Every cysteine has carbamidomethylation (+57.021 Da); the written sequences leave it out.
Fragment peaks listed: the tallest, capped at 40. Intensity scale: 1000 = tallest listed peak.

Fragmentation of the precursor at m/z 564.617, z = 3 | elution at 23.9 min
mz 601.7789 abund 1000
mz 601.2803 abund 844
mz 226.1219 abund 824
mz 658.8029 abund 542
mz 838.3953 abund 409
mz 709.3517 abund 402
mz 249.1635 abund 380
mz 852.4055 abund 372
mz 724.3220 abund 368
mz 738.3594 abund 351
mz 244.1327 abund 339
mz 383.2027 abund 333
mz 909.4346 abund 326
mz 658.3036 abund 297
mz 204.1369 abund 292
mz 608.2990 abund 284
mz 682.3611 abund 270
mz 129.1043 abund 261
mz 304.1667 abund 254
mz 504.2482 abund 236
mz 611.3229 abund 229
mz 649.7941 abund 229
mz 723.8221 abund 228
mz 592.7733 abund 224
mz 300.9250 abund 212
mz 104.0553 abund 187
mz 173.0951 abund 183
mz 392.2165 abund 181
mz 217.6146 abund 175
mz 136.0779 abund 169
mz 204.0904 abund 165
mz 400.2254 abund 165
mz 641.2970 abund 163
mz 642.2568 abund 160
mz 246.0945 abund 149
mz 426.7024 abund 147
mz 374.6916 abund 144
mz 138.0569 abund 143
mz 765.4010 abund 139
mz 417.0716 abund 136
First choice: KAEAPNATAETSEASSK
Confidence: good
Other possibilities: none in contention
Mods: none
Molecular formula: C68H114N20O30
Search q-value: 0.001
Source protein: HDIG domain-containing protein (RAK27_04860, A0AAW9JTQ0)
Protein positions: 113-129
Order not fixed by the main ion series: K1-A4, P5-N6, S12-E13, A14-K17
Fragment matches: 129.1043 -> y1-H2O | 383.2027 -> b8-H2O(2+) | 392.2165 -> y4 | 400.2254 -> b4 | 608.2990 -> y6 | 611.3229 -> b6 | 682.3611 -> b7 | 709.3517 -> y7 | 765.4010 -> b8-H2O | 838.3953 -> y8 | 909.4346 -> y9

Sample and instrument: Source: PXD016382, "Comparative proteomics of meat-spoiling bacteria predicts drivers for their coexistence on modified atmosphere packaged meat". Sample details: material: bacterial cells; medium: meat simulation medium; time: exponential growth phase. The proteins were cleaved with trypsin. Instrument = Q Exactive HF-X; fragmentation = HCD.